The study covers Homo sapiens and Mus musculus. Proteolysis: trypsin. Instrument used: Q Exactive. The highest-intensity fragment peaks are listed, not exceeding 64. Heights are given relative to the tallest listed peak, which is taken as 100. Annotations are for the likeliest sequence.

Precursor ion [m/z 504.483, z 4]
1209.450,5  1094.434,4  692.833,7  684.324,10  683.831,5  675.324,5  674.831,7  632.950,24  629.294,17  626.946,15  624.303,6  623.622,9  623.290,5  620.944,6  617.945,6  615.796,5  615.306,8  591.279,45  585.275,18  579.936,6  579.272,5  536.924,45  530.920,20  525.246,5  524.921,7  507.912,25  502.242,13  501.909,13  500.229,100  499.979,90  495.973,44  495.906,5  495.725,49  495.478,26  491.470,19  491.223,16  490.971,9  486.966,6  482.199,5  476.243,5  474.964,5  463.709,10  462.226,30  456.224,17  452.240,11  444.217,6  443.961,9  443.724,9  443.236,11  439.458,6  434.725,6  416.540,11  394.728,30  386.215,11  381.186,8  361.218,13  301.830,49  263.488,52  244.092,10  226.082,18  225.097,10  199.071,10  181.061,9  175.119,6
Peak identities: y1 +R = 175.119, y3 +VS = 361.218, y4 +D = 476.243, y6 2+ +RR = 394.728, y6 3+ = 263.488, y7 2+ +D = 452.240, y7 3+ = 301.830, y10 2+ +TQD = 624.303, y10 3+ = 416.540, y11 2+ +H = 692.833, y11 3+ = 462.226, y12 3+ +H = 507.912, y13 3+ +S = 536.924, y14 3+ +Y = 591.279, y15 3+ +N = 629.294, b2 +EN = 244.092, y6-NH3 2+ = 386.215, y7-H2O 2+ = 443.236, y7-NH3 2+ = 443.724, y10-H2O 2+ = 615.306, y10-NH3 2+ = 615.796, y11-H2O 2+ = 683.831, y11-NH3 2+ = 684.324, b2-H2O = 226.082, b9-H2O = 1094.434, b10-H2O = 1209.450, precursor-H2O 4+ = 499.979, precursor-NH3 4+ = 500.229, int. SH = 225.097, int. HTQD = 482.199
Best candidate: ENYSHHTQDDRRDVSR (confidence 99%)
PTMs: none
Theoretical neutral mass: 2013.9001 Da
Matched intensity: 61%
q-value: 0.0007
Observed mass: 2013.903 Da
Order not fixed by the main ion series: T7-D9, V14-S15